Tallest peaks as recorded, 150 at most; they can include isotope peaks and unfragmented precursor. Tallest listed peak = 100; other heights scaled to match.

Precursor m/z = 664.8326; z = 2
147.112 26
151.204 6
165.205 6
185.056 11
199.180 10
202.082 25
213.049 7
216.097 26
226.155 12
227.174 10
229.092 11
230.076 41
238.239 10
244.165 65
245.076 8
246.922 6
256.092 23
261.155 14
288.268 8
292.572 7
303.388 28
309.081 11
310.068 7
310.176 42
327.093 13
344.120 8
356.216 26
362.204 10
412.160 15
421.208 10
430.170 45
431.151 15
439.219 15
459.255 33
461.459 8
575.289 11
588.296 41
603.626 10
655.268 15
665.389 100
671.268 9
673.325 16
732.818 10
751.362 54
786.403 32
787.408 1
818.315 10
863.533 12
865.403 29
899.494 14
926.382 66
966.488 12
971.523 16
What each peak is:
- 147.11: y(1) +K
- 261.16: y(2) +N
- 362.20: y(3) +T
- 673.33: y(6) +SHS
- 786.40: y(7) +L
- 899.49: y(8) +L
- 430.17: b(3) +EYH
- 412.16: b(3)-18
- 787.41: y(7) 13C
Call: EYHLLSHSTNK (prob. 99%)
Formula: C58H89N17O19
Explained intensity: 16%
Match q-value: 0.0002
Looks chimeric with: NDNSQIDNNNNYETNPK/3 at m/z 665.29, with b(2) 230.08, y(2) 244.17, b(3) 344.12, b(4) 431.15, y(4) 459.26, y(5) 588.30, y(6) 751.36, y(7) 865.40

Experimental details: Sampled organism(s): Schistosoma mansoni. Experimental condition: material: esophageal fragment of adult worm; time: adult, 45 days after mouse infection. The proteins had been digested by trypsin. Measurements were performed with Q Exactive HF as the instrument.